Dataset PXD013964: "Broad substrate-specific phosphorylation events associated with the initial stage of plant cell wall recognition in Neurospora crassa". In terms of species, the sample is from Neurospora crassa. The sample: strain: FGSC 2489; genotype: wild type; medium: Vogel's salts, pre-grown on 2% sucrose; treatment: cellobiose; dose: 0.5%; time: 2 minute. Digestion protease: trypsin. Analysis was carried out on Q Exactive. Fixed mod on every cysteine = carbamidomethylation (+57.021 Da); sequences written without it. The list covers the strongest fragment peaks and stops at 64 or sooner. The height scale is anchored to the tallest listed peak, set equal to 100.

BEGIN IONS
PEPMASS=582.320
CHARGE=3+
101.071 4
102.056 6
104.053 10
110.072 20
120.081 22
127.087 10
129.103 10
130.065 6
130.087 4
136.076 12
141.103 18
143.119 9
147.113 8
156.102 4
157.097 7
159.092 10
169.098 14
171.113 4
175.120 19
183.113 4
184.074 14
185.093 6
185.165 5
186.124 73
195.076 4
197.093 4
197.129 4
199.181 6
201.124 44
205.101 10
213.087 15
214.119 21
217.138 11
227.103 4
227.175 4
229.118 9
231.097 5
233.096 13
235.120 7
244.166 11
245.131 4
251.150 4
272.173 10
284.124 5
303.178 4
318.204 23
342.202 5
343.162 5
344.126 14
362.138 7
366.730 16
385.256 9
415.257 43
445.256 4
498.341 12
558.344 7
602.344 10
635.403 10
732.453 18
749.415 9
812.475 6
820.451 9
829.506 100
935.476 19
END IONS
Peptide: NVETMLLDPPHILPR, probability 99%
Elemental formula: C78H129N21O22S
Explained intensity: 70%
Backbone bonds with an ion: 9 of 14
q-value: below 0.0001
Taxon: Neurospora crassa
Neutral mass: 1743.938 Da
Residues the ladder does not order: N1-V2, T4-D8
Assigned peaks: y1+ = 175.120 | y2+ = 272.173 | y3+ = 385.256 | y4+ = 498.341 | y5+ = 635.403 | y5++ = 318.204 | y6+ = 732.453 | y6++ = 366.730 | y7+ = 829.506 | y7++ = 415.257 | b2+ = 214.119 | b3+ = 343.162 | y7-NH3+ = 812.475 | b2-NH3+ = 197.093 | a2+ = 186.124 | internal DP-CO = 185.093 | internal LL-CO = 199.181 | internal VE-CO = 201.124 | internal TM-CO = 205.101 | internal DP = 213.087 | internal ML-CO = 217.138 | internal LL = 227.175 | internal VE = 229.118 | internal ET = 231.097 | internal TM = 233.096 | internal PH = 235.120 | internal ML = 245.131 | internal HI = 251.150 | internal LLD = 342.202 | internal ETM-H2O = 344.126 | internal ETM = 362.138 | internal PPHI = 445.256 | internal PPHIL = 558.344 | imm E = 102.056 | imm M = 104.053 | imm H = 110.072